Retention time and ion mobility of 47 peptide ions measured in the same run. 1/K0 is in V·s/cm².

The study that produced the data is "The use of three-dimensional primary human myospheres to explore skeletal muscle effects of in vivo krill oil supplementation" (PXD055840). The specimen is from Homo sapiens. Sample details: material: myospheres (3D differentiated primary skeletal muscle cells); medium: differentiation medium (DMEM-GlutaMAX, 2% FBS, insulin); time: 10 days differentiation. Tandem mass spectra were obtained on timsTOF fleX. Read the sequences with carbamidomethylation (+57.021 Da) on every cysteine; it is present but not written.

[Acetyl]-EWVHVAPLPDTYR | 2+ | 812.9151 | 29.8 min | 1.036
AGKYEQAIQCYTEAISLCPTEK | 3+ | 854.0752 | 31.7 min | 0.944
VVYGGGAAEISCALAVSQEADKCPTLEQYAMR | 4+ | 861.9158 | 35.4 min | 1.037
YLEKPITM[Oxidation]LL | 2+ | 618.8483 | 32.8 min | 0.928
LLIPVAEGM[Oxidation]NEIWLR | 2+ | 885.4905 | 38.4 min | 1.094
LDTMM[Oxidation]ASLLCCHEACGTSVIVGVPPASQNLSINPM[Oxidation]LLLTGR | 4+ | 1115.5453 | 41.5 min | 0.985
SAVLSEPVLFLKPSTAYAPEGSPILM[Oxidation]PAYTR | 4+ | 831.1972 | 37.8 min | 1.062
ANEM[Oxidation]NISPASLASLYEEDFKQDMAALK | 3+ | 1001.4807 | 41.8 min | 1.052
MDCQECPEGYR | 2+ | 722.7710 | 11.3 min | 0.921
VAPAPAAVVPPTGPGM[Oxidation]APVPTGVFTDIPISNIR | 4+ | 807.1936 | 40.0 min | 1.072
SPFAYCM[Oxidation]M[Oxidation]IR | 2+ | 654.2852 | 22.2 min | 0.928
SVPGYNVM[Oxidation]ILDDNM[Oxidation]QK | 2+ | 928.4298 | 26.7 min | 1.090
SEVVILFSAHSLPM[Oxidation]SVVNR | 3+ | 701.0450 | 33.5 min | 0.958
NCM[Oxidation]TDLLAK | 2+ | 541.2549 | 15.9 min | 0.867
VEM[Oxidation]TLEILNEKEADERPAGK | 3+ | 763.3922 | 21.3 min | 0.966
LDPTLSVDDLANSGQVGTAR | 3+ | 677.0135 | 30.7 min | 0.910
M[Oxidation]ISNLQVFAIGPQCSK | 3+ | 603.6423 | 32.4 min | 0.876
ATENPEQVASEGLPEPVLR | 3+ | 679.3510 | 30.4 min | 0.934
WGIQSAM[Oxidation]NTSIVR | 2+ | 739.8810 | 25.2 min | 0.987
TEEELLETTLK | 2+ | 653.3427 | 27.6 min | 0.922
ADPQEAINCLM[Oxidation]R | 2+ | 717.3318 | 22.7 min | 0.944
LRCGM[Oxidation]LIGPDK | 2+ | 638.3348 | 24.7 min | 0.922
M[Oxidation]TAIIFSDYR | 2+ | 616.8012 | 27.8 min | 0.895
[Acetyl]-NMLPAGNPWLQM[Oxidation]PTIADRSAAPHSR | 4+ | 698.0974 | 40.5 min | 0.926
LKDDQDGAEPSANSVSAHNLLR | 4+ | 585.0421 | 18.5 min | 0.858
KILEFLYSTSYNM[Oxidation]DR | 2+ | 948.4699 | 30.4 min | 1.136
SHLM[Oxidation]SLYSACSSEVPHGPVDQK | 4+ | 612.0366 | 19.9 min | 0.867
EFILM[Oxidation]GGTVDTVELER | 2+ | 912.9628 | 33.1 min | 1.085
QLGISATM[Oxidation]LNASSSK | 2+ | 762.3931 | 21.9 min | 0.993
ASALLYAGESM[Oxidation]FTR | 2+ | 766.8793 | 28.3 min | 0.994
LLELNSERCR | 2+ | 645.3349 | 13.6 min | 0.896
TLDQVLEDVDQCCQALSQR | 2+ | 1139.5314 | 36.4 min | 1.206
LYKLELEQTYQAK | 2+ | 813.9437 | 23.4 min | 1.054
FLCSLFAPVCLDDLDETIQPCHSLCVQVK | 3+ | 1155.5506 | 41.6 min | 1.145
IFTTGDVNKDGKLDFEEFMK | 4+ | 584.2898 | 32.3 min | 0.876
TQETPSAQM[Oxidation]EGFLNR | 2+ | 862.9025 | 20.3 min | 1.040
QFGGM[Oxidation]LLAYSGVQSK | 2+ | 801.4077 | 29.5 min | 1.020
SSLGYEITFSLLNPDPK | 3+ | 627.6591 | 40.5 min | 0.896
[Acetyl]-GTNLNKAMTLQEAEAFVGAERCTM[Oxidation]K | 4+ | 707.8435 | 29.2 min | 0.954
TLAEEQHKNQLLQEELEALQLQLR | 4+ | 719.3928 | 36.2 min | 0.927
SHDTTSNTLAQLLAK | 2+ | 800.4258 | 29.0 min | 1.034
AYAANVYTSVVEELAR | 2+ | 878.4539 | 38.7 min | 1.082
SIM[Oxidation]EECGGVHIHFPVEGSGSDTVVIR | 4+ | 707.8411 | 29.2 min | 0.956
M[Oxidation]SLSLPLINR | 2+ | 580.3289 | 32.0 min | 0.870
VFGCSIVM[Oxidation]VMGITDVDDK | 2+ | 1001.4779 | 37.4 min | 1.167
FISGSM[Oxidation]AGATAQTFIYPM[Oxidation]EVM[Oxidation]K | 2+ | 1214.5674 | 30.4 min | 1.261
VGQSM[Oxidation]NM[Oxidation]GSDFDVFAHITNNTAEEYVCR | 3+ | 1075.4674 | 33.9 min | 1.044